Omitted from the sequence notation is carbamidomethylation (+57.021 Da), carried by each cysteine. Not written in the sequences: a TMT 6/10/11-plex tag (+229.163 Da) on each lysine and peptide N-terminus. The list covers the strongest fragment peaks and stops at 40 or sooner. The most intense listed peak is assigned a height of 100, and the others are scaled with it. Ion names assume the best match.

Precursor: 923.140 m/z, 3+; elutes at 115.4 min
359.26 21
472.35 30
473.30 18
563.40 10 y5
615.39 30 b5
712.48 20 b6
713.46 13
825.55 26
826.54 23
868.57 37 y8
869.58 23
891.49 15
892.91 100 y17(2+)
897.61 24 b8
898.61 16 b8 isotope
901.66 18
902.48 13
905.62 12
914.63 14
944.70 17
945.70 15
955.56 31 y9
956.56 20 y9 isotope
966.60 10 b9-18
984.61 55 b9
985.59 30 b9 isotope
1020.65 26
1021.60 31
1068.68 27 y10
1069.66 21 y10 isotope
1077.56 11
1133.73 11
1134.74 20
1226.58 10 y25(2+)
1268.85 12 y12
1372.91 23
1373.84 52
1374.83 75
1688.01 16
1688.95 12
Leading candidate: SPGGSPGQSPPTGYSILSPAHFSGPR - strong
Mods: only the fixed ones | Elemental formula: C120[13C]4H188N33[15N]O38 | Monoisotopic mass: 2766.3928 Da | Share of listed intensity explained: 46% | From protein: Headcase protein homolog (HECA, Q9UBI9) | Protein's organism: Homo sapiens | Precursor neutral mass: 2766.398 Da | Order not fixed by the main ion series: P2-S5, G7-Q8, P10-Y14, S15-I16, P19-H21, F22-R26

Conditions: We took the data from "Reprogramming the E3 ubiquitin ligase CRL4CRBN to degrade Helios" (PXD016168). Sample organism: Homo sapiens. Recorded for this sample: run type: fraction series; strain: Jurkat; material: cells; health: T-cell acute lymphoblastic leukemia cell line; time: 4 hours; tmt channels: vehicle (DMSO) x3, ALV1 1 µM, ALV2 1 µM; fraction: 20. Peptides were produced with trypsin as the protease. Instrument and fragmentation method: Orbitrap Fusion Lumos, CID. MS2 resolution: low (0.5 m/z tolerance).